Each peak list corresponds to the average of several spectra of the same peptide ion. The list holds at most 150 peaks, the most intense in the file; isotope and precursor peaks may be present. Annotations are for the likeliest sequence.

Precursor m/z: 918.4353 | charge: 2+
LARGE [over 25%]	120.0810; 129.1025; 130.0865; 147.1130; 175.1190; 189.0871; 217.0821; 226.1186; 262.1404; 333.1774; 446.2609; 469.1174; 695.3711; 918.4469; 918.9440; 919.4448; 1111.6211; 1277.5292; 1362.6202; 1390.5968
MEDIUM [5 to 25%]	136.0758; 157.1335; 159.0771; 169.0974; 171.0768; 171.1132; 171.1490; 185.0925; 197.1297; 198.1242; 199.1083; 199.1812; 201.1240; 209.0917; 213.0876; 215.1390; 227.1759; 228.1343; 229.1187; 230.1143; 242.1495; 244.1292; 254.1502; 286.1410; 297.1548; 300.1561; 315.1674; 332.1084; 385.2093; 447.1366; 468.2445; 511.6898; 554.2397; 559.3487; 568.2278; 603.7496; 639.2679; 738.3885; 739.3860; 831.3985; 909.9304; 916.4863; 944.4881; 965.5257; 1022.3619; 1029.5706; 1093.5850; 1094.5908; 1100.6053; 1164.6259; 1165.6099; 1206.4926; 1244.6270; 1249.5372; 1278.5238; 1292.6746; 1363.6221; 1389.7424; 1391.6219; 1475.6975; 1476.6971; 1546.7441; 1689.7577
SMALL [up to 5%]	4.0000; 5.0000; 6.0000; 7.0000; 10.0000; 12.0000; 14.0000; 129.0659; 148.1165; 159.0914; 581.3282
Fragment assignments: y1-18 129.1025, y1-17 130.0865, y1 147.1130, y1 M+1 148.1165, int. DP-28 185.0925, a2 189.0871, int. PQ-28 198.1242, int. LI-28 199.1812, int. DP 213.0876, b2 217.0821, int. PQ 226.1186, int. LI 227.1759, y2-18 244.1292, y2 262.1404, int. PQA 297.1548, int. IAD 300.1561, y3-18 315.1674, b3 332.1084, y3 333.1774, y4 446.2609, b4 447.1366, y5 559.3487, y13^2 695.3711, precursor-17^2 909.9304, precursor^2 918.4469, precursor^2 M+1 918.9440, precursor^2 M+2 919.4448, y9 965.5257, b9 1022.3619, y10 1093.5850, y10 M+1 1094.5908, y11 1164.6259, y11 M+1 1165.6099, b11 1206.4926, a12 1249.5372, b12 1277.5292, b12 M+1 1278.5238, y12 1292.6746, a13 1362.6202, a13 M+1 1363.6221, y13 1389.7424, b13 1390.5968, b13 M+1 1391.6219, b16 1689.7577
First choice: SEDDPQAQELAALIADK and a sodium ion in place of a proton (+21.982 Da), position not fixed by the fragments
Confidence: secure
Lower-ranked matches: n/a
Protein's organism: Escherichia coli

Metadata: The sample under study is from Escherichia coli. Peptides were fragmented with HCD.